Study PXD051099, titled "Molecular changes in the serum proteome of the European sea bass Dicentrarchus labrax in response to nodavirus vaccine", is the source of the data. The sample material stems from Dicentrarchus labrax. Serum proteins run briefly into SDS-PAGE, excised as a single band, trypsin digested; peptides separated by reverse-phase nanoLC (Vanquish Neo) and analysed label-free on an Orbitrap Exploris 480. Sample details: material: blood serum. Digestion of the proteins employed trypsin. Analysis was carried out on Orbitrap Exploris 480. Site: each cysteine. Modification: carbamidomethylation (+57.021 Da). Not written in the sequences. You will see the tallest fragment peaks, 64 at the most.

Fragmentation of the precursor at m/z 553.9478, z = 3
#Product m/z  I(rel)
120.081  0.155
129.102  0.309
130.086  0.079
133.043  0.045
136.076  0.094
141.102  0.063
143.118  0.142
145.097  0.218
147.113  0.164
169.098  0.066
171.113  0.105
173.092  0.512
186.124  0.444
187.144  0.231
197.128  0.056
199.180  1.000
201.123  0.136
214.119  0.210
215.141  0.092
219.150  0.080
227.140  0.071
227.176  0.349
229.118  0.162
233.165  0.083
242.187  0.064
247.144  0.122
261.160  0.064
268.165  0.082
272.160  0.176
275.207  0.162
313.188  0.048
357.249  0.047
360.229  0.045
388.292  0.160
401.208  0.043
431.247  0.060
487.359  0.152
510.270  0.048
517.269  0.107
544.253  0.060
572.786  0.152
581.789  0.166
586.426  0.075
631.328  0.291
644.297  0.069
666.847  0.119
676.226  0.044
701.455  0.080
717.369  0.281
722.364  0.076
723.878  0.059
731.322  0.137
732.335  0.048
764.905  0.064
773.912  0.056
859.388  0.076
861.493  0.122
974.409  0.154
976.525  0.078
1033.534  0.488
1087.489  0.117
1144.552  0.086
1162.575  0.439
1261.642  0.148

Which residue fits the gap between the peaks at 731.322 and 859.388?
The peaks are 128.066 apart, matching glutamine (Q) with residue mass 128.059.

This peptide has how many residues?
15 residues in total.

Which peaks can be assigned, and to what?
mz,ion
644.297,y6+
731.322,y7+
859.388,y8+
974.409,y9+
1087.489,y10+
544.253,y10++
214.119,b2+
313.188,b3+
186.124,a2+
120.081,imm. F

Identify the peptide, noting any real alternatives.
NVVFIIDQSGSMHGR
Chance of being right: 99%
Probably co-isolated: ILTAVEGDCDVVLKK, charge 3, m/z 553.97; its peaks: y1+ 147.113, b2+ 227.176, y2+ 275.207, y3+ 388.292, y4+ 487.359, y5+ 586.426, y6+ 701.455, y7+ 861.493, y9+ 1033.534, y10+ 1162.575, y11+ 1261.642